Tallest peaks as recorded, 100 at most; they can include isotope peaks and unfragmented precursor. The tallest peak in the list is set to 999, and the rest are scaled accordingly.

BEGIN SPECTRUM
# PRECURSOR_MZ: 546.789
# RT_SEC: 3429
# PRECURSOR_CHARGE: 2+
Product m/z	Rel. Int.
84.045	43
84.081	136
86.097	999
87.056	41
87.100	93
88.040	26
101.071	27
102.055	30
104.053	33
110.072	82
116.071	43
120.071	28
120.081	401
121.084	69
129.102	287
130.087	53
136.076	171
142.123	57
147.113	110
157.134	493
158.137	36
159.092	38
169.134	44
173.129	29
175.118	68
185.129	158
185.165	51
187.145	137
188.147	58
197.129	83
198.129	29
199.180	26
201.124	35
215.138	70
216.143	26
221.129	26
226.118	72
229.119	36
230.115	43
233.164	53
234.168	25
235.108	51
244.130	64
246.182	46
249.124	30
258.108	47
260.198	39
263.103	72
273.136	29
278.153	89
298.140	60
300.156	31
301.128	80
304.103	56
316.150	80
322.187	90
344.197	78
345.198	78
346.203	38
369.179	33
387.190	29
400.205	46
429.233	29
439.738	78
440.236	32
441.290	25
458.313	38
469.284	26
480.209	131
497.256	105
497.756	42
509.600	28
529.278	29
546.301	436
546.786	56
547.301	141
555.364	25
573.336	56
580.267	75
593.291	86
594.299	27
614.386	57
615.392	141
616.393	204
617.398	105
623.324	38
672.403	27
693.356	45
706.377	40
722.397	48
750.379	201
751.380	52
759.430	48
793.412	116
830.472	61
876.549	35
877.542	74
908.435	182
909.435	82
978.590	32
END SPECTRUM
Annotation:
m/z 175.12: y1
m/z 458.31: y4
m/z 573.34: y5
m/z 672.40: y6
m/z 759.43: y7
m/z 830.47: y8
m/z 263.10: b2
m/z 235.11: a2
m/z 546.79: precursor++
m/z 300.16: int. DLA
m/z 86.10: Imm-L/I
m/z 88.04: Imm-D
m/z 120.08: Imm-F
m/z 87.10: Imm-L/I 13C
m/z 121.08: Imm-F 13C
Putative peptide: FDASVDLAVR
Match confidence: weak, 50%
Also possible: FDASVDIAVR - weak, 50%
Observed mass: 1091.563 Da

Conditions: Organism(s): Maribacter sp. MAR_2009_72. Experimental condition: strain: MAR_2009_72 (DSM 29384); material: cells; medium: HaHa_100V with 0.3 g/L casamino acids; treatment: galactose; dose: 2 g/L; time: harvest at OD600 0.25. The peptides come from proteins digested with trypsin. Instrument: Q Exactive HF, HCD.